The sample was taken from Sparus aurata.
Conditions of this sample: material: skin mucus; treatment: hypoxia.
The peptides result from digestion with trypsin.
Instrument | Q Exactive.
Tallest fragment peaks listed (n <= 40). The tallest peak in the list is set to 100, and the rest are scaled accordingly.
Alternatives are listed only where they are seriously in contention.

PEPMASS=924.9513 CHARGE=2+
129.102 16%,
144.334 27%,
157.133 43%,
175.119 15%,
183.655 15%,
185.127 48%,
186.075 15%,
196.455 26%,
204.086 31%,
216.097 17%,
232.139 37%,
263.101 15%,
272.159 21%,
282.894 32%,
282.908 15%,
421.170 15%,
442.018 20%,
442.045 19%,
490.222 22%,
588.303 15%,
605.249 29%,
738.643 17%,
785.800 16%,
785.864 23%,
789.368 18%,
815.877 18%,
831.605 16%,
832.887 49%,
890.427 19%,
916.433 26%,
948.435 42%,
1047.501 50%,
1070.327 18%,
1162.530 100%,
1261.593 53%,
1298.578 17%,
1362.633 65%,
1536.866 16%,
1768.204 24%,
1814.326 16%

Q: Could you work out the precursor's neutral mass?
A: 1847.888 Da; that is (m/z − 1.00728) times 2.

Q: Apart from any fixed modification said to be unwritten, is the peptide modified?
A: No modification to report.

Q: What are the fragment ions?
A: 157.133 a2 | 175.119 y1 | 185.127 b2 | 216.097 int. SQ | 232.139 y2 | 272.159 b3 | 490.222 y4 | 588.303 b6 | 605.249 y5 | 789.368 y14^2 | 832.887 y15^2 | 916.433 precursor-NH3^2 | 948.435 y8 | 1047.501 y9 | 1162.530 y10 | 1261.593 y11 | 1362.633 y12

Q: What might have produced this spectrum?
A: AISSQTVDVNTKDEEGR, probability 0.99